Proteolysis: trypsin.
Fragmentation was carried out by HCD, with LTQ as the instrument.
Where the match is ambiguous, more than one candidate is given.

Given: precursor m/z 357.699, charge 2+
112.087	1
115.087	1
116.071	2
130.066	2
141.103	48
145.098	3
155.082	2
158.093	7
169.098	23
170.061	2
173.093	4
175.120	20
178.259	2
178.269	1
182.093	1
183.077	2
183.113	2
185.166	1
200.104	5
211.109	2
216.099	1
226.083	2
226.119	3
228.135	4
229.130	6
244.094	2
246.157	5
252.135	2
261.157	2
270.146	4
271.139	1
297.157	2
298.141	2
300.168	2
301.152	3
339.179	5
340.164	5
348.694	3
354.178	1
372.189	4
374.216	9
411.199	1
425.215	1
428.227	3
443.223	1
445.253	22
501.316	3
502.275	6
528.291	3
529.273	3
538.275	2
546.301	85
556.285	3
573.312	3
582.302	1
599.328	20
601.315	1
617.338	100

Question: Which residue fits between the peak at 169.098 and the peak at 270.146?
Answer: The difference is 101.048, which corresponds to threonine (T), residue mass 101.048.

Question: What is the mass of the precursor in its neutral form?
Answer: 713.383 Da, found by subtracting 1.00728 from the m/z and multiplying the difference by 2.

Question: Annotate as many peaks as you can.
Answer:
m/z 175.12: y1
m/z 246.16: y2
m/z 374.22: y3
m/z 445.25: y4
m/z 546.30: y5
m/z 617.34: y6
m/z 169.10: b2
m/z 270.15: b3
m/z 158.09: y1-NH3
m/z 229.13: y2-NH3
m/z 428.23: y4-NH3
m/z 528.29: y5-H2O
m/z 529.27: y5-NH3
m/z 599.33: y6-H2O
m/z 300.17: y6-H2O++
m/z 252.14: b3-H2O
m/z 141.10: a2
m/z 348.69: parent-H2O++
m/z 145.10: internal AT-CO
m/z 155.08: internal AT-H2O
m/z 173.09: internal AT
m/z 200.10: internal AQ
m/z 271.14: internal AQA
m/z 301.15: internal TAQ
m/z 372.19: internal ATAQ
m/z 112.09: immonium R-NH3

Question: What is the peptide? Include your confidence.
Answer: PATAQAR
Estimated probability: 99%
Could also be: none found

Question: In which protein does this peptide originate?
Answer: Xylose ABC transporter, substrate-binding protein (chvE, Q2K5F5), residues 209 to 215.

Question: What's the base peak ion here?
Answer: The peak at m/z 617.338 is y6: the last 6 residues (ATAQAR), charge 1+.

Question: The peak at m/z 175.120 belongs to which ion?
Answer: Peak at m/z 175.120, assigned y1: the last residue (R), charge 1+.